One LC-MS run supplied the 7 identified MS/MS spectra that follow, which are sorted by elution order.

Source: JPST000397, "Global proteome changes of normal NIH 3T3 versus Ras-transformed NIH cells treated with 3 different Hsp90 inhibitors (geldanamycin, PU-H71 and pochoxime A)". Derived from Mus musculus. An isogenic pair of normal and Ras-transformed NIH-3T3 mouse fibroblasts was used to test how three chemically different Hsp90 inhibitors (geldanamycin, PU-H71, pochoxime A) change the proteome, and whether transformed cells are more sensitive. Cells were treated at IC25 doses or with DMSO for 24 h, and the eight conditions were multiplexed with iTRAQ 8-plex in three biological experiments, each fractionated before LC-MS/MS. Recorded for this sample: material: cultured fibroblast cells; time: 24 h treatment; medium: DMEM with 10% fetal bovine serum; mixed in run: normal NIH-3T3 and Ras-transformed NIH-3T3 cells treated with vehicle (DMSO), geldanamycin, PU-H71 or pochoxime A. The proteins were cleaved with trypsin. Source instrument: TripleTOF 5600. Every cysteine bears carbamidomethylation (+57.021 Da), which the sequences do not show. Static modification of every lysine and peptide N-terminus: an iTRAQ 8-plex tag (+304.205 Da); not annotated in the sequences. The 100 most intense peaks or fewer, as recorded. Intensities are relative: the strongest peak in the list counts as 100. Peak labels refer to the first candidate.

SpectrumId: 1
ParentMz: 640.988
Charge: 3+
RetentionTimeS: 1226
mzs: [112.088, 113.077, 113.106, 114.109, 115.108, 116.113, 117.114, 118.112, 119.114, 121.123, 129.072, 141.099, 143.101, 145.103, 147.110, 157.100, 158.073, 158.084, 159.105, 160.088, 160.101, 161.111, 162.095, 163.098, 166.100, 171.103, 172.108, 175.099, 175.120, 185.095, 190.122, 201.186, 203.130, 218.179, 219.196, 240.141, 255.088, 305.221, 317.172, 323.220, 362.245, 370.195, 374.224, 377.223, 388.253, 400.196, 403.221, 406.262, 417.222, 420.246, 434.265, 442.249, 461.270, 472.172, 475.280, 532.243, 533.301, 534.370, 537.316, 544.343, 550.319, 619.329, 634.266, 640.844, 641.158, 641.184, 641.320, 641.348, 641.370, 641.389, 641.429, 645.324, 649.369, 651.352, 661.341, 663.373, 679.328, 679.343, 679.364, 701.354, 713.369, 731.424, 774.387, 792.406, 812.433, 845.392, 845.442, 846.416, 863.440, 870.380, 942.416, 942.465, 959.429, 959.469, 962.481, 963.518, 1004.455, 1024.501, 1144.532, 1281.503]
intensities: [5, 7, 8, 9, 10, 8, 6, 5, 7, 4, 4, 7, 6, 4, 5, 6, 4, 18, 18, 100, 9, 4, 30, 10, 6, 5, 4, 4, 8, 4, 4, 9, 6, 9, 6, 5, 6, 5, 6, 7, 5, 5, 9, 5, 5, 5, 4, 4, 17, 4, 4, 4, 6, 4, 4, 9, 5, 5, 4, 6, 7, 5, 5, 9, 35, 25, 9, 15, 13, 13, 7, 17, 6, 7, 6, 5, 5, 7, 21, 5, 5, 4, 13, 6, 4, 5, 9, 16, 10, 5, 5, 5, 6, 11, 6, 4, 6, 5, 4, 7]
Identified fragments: y_1 +R = 175.120 | y_3 +QN = 417.222 | y_4 +D = 532.243 | y_5 +I = 645.324 | y_6 +E = 774.387 | y_8 +NA = 959.469 | b_1 +T = 406.262 | b_3 +SG = 550.319 | b_4 +E = 679.364 | b_6 +PS = 863.440 | y_3-NH3 = 400.196 | y_8-NH3 = 942.416 | b_2-H2O = 475.280 | b_4-H2O = 661.341 | b_6-H2O = 845.442 | immonium R-NH3 = 112.088 | reporter = 113.106 | reporter = 114.109 | reporter = 115.108 | reporter = 116.113 | reporter = 117.114 | reporter = 118.112 | reporter = 119.114
Sequence: TSGEPSVNAEIDQNR, probability 99%
Mods: only the fixed ones; Backbone bonds with an ion: 10 of 14; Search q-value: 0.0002; Precursor neutral mass: 1919.942 Da

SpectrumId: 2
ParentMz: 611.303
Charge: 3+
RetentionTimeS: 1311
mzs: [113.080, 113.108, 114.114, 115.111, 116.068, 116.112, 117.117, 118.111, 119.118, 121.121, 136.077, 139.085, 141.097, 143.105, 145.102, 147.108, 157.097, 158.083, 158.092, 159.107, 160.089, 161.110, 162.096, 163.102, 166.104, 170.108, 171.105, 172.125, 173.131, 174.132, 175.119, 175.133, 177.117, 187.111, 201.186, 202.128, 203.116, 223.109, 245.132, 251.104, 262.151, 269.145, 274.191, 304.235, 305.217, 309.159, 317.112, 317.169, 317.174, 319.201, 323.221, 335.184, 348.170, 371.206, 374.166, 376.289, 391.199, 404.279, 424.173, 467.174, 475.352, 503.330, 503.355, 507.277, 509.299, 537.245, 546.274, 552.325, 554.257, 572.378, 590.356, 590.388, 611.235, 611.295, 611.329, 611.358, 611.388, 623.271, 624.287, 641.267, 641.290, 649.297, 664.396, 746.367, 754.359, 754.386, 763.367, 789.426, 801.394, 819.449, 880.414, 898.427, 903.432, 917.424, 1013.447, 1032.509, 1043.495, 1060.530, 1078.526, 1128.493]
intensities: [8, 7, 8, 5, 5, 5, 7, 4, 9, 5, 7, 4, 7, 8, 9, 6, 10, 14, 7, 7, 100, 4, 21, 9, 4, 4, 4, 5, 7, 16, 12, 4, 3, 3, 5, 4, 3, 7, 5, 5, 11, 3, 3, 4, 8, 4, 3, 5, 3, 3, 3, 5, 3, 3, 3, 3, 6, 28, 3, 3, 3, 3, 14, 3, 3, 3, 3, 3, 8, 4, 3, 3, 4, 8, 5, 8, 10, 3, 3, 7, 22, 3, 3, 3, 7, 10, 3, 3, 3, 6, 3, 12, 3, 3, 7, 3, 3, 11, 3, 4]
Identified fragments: y_1 +R = 175.119 | y_2 +S = 262.151 | y_3 +E = 391.199 | y_4 +Y = 554.257 | y_5 +S = 641.290 | y_6 +I = 754.386 | y_8 +GS = 898.427 | y_9 +D = 1013.447 | y_10 +D = 1128.493 | b_1 +V = 404.279 | b_2 +V = 503.355 | b_3 +S = 590.388 | b_5 +ND = 819.449 | b_8 +DGS = 1078.526 | y_1-NH3 = 158.092 | y_3-NH3 = 374.166 | y_5-H2O = 623.271 | y_8-H2O = 880.414 | b_3-H2O = 572.378 | b_8-H2O = 1060.530 | a_1 = 376.289 | a_2 = 475.352 | SYES internal = 467.174 | immonium Y = 136.077 | reporter = 113.108 | reporter = 114.114 | reporter = 115.111 | reporter = 116.112 | reporter = 117.117 | reporter = 118.111 | reporter = 119.118 | reporter = 121.121
Sequence: VVSNDDGSISYESR, probability 99%
Mods: only the fixed ones; Backbone bonds with an ion: 12 of 13; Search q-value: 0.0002; Precursor neutral mass: 1830.887 Da

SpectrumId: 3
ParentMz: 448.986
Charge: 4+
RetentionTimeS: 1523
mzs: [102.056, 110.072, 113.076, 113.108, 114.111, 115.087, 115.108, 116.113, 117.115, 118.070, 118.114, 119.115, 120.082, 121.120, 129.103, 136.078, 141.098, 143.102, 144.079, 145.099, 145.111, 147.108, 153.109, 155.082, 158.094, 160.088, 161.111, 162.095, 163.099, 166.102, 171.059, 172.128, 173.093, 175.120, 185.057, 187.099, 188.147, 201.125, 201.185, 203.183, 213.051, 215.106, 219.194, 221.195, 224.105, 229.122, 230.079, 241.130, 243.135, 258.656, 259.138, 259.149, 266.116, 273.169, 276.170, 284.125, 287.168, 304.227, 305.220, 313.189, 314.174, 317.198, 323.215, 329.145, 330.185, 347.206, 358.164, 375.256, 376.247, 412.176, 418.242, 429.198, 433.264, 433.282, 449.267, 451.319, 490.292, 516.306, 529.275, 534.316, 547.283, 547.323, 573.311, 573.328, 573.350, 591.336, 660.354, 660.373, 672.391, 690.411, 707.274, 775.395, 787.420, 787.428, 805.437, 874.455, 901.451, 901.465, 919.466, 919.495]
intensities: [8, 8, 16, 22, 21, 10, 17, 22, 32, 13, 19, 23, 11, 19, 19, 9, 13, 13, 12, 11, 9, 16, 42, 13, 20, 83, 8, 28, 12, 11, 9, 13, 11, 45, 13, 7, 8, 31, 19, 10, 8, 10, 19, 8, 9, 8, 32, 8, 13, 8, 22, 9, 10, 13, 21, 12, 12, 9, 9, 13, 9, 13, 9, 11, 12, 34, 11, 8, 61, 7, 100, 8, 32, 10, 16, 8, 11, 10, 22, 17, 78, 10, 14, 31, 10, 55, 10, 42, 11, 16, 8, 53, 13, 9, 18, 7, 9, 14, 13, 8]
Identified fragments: y_1 +R = 175.120 | y_2 +T = 276.170 | y_3 +A = 347.206 | y_4 +A = 418.242 | y_5 +E = 547.283 | y_6 +L = 660.373 | y_7 +D = 775.395 | y_8 +V = 874.455 | b_1 +A = 376.247 | b_2 +G = 433.264 | b_3 +T = 534.316 | b_4 +G = 591.336 | b_5 +V = 690.411 | b_6 +D = 805.437 | b_7 +N = 919.466 | y_1-NH3 = 158.094 | y_2-NH3 = 259.138 | y_5-H2O = 529.275 | b_3-H2O = 516.306 | b_4-H2O = 573.328 | b_5-H2O = 672.391 | b_6-H2O = 787.428 | b_7-H2O = 901.465 | AT-CO internal = 145.099 | AT-H2O internal = 155.082 | AT internal = 173.093 | DN internal = 230.079 | LE internal = 243.135 | LEA internal = 314.174 | VDN internal = 329.145 | DLEA internal = 429.198 | immonium E = 102.056 | reporter = 113.108 | reporter = 114.111 | reporter = 115.108 | reporter = 116.113 | reporter = 117.115 | reporter = 118.114 | reporter = 119.115 | reporter = 121.120
Sequence: AGTGVDNVDLEAATR, probability 99%
Mods: only the fixed ones; Backbone bonds with an ion: 14 of 14; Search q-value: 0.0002; Precursor neutral mass: 1791.915 Da

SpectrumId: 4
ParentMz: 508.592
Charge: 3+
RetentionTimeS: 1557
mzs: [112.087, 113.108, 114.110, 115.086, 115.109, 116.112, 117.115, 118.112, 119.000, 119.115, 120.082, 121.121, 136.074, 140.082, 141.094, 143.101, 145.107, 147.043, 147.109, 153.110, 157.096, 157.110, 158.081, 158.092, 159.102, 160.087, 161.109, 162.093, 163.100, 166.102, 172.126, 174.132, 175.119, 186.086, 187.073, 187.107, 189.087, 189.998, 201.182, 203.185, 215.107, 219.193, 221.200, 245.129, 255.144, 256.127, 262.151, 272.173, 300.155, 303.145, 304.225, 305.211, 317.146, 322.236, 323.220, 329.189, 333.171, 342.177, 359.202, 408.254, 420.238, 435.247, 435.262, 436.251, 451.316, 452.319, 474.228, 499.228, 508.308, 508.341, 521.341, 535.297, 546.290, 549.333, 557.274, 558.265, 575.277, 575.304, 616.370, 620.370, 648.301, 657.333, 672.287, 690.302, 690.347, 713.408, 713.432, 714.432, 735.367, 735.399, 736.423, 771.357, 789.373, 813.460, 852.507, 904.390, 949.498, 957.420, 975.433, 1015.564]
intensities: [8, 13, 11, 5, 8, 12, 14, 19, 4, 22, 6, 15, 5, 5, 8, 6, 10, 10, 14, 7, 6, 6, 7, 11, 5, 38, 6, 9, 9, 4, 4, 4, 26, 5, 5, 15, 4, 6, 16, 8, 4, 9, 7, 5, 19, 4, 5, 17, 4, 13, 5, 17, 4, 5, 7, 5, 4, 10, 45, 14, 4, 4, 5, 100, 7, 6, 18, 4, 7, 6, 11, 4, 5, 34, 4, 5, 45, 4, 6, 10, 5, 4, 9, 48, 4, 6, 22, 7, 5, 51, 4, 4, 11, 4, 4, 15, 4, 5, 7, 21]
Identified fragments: y_1 +R = 175.119 | y_2 +P = 272.173 | y_3 +S = 359.202 | y_4 +D = 474.228 | y_5 +T = 575.277 | y_6 +D = 690.302 | y_7 +V = 789.373 | y_8 +D = 904.390 | y_9 +A = 975.433 | b_1 +M = 436.251 | b_2 +I = 549.333 | b_3 +A = 620.370 | b_4 +D = 735.399 | b_6 +VD = 949.498 | y_1-NH3 = 158.092 | y_2-NH3 = 255.144 | y_3-NH3 = 342.177 | y_5-H2O = 557.274 | y_6-H2O = 672.287 | y_7-H2O = 771.357 | y_9-H2O = 957.420 | a_1 = 408.254 | a_2 = 521.341 | IAD internal = 300.155 | immonium R-NH3 = 112.087 | whole tag = 305.211 | reporter = 113.108 | reporter = 114.110 | reporter = 115.109 | reporter = 116.112 | reporter = 117.115 | reporter = 118.112 | reporter = 119.115 | reporter = 121.121
Sequence: MIADVDTDSPR, probability 99%
Mods: only the fixed ones; Backbone bonds with an ion: 10 of 10; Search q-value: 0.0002; Precursor neutral mass: 1522.754 Da

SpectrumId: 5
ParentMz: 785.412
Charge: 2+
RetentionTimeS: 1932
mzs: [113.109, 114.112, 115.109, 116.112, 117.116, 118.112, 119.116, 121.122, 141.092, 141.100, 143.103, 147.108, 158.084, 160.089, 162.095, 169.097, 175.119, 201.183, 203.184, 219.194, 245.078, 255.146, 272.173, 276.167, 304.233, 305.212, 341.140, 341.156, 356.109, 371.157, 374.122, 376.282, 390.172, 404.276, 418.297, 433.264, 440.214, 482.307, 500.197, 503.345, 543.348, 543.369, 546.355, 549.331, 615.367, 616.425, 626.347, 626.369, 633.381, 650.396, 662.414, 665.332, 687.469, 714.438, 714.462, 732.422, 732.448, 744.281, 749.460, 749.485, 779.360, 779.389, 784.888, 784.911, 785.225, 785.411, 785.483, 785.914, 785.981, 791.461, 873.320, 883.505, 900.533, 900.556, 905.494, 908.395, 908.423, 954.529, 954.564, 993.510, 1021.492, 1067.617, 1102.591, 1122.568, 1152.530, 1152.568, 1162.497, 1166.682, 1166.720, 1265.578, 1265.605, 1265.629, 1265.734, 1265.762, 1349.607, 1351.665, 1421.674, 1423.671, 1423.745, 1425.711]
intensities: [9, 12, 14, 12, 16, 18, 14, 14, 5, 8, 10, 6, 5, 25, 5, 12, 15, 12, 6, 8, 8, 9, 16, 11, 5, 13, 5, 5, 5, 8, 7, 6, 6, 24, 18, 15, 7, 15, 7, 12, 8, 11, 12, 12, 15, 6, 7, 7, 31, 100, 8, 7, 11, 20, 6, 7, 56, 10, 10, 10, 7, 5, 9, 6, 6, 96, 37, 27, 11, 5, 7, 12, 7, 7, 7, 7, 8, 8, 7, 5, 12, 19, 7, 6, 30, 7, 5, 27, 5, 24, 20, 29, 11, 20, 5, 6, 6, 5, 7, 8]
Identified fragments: y_1 +R = 175.119 | y_2 +T = 276.167 | y_5 +PYE = 665.332 | y_6 +N = 779.360 | y_7 +E = 908.423 | y_8 +I = 1021.492 | y_9 +M = 1152.530 | b_1 +L = 418.297 | b_2 +M = 549.331 | b_3 +I = 662.414 | b_4 +E = 791.461 | b_5 +N = 905.494 | precursor++ = 785.411 | whole tag = 305.212 | reporter = 113.109 | reporter = 114.112 | reporter = 115.109 | reporter = 116.112 | reporter = 117.116 | reporter = 118.112 | reporter = 119.116 | reporter = 121.122 | precursor++ iso1 = 785.914
Sequence: LMIENPYETR, probability 90%
Mods: only the fixed ones; Backbone bonds with an ion: 7 of 9; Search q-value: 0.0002; Precursor neutral mass: 1568.809 Da

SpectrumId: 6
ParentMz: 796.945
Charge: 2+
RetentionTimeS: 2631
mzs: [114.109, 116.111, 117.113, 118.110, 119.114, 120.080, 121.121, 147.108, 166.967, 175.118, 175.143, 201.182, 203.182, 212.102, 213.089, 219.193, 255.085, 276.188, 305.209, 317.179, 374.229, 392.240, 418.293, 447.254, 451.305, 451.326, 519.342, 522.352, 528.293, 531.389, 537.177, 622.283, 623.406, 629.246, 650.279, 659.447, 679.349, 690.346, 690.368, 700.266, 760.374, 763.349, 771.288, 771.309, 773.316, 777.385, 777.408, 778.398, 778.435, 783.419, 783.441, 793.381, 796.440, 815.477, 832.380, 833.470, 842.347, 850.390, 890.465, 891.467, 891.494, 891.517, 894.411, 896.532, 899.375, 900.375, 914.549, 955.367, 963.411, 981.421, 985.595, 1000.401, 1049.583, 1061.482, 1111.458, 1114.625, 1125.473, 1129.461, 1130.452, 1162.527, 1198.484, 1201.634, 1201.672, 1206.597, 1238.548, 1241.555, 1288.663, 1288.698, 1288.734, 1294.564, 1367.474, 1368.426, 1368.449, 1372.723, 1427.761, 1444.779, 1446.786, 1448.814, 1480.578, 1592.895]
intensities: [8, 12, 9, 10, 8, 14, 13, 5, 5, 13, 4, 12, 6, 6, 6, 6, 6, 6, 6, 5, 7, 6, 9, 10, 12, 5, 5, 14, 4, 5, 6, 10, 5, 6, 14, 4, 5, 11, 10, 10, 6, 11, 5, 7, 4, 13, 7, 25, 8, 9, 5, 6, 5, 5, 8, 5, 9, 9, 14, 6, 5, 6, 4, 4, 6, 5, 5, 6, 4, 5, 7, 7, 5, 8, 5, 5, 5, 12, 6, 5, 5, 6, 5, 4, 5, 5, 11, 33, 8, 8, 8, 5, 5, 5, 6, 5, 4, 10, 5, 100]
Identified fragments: y_1 +R = 175.118 | y_6 = 815.477 | y_7 +V = 914.549 | y_8 +A = 985.595 | y_9 +E = 1114.625 | y_10 +S = 1201.672 | b_1 +S = 392.240 | b_4 +SEA = 679.349 | b_5 +V = 778.435 | b_6 +I = 891.517 | y_7-H2O = 896.532 | precursor = 1592.895 | reporter = 114.109 | reporter = 116.111 | reporter = 117.113 | reporter = 118.110 | reporter = 119.114 | reporter = 121.121
Sequence: SSEAVIWEVLR, probability 90%
Mods: only the fixed ones; Backbone bonds with an ion: 7 of 10; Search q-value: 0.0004; Precursor neutral mass: 1591.875 Da

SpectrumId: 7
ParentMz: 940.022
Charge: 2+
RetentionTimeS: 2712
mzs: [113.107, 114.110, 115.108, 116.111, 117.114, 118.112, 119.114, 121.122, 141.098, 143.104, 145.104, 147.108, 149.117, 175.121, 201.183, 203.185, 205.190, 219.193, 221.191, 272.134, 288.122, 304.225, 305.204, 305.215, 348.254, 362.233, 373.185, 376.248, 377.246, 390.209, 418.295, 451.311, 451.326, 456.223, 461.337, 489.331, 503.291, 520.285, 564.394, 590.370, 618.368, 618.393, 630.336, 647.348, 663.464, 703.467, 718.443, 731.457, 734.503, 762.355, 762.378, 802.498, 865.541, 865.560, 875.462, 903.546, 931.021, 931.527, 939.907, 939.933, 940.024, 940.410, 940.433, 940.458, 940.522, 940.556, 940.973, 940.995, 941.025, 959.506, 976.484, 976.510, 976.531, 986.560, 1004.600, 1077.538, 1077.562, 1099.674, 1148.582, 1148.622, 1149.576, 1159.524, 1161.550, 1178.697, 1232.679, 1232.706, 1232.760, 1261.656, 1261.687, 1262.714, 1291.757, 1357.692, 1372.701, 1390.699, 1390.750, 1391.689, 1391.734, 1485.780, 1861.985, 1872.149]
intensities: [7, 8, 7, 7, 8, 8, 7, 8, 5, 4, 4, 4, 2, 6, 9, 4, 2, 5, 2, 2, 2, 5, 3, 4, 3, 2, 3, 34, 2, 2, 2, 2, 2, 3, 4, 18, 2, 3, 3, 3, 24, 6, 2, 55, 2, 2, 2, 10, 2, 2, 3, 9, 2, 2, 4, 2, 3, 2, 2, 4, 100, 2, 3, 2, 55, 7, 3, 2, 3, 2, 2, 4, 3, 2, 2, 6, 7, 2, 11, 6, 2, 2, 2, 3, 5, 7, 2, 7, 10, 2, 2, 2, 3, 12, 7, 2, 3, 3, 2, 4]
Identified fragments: y_1 +R = 175.121 | y_3 +TN = 390.209 | y_4 +L = 503.291 | y_6 +GS = 647.348 | y_7 +D = 762.378 | y_8 +L = 875.462 | y_9 +T = 976.510 | y_10 +T = 1077.562 | y_11 +A = 1148.582 | y_12 +L = 1261.687 | y_13 +E = 1390.699 | b_1 +A = 376.248 | b_2 +I = 489.331 | b_3 +E = 618.368 | b_4 +L = 731.457 | b_5 +A = 802.498 | b_6 +T = 903.546 | b_7 +T = 1004.600 | b_9 +LD = 1232.706 | y_2-NH3 = 272.134 | y_3-NH3 = 373.185 | y_13-H2O = 1372.701 | y_14-H2O = 1485.780 | b_8-H2O = 1099.674 | a_1 = 348.254 | a_2 = 461.337 | a_3 = 590.370 | a_4 = 703.467 | precursor-H2O++ = 931.021 | precursor++ = 940.024 | whole tag = 305.215 | reporter = 113.107 | reporter = 114.110 | reporter = 115.108 | reporter = 116.111 | reporter = 117.114 | reporter = 118.112 | reporter = 119.114 | reporter = 121.122 | precursor-H2O++ iso1 = 931.527 | y_11 iso1 = 1149.576
Sequence: AIELATTLDGSLTNR, probability 99%
Mods: only the fixed ones; Backbone bonds with an ion: 12 of 14; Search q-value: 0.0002; Precursor neutral mass: 1878.029 Da